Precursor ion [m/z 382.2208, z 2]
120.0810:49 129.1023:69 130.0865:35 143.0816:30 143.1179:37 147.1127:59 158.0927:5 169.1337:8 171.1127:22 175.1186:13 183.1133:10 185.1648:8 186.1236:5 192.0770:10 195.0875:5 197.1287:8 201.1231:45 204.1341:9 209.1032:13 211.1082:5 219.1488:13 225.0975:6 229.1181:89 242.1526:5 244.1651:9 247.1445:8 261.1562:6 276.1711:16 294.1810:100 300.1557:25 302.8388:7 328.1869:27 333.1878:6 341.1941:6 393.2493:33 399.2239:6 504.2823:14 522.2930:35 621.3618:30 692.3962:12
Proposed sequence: AAVEVFK (99%)
PTMs: none
Formula: C36H58N8O10
Matched intensity: 85%
Cleavages seen: 6 of 6
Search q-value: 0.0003
Precursor neutral mass: 762.427 Da
Residues whose order the peaks leave open: none
Peak annotations: 120.0810: F immonium; 129.1023: y1-H2O; 130.0865: y1-NH3; 143.0816: b2; 143.1179: int AV-CO; 147.1127: y1; 171.1127: int AV; 201.1231: int VE-CO; 211.1082: int VE-H2O; 219.1488: int VF-CO; 229.1181: int VE; 242.1526: b3; 247.1445: int VF; 276.1711: y2-H2O; 294.1810: y2; 300.1557: int AVE; 328.1869: int VEV; 393.2493: y3; 399.2239: int AVEV; 504.2823: y4-H2O; 522.2930: y4; 621.3618: y5; 692.3962: y6

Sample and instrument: Organisms in this study: Candida albicans and Proteus mirabilis HI4320. Sample details: strain: HI4320; medium: KBM cell culture medium; treatment: none (unconditioned medium); time: 5 h. Proteins were cut into peptides with trypsin. Measured on Q Exactive HF.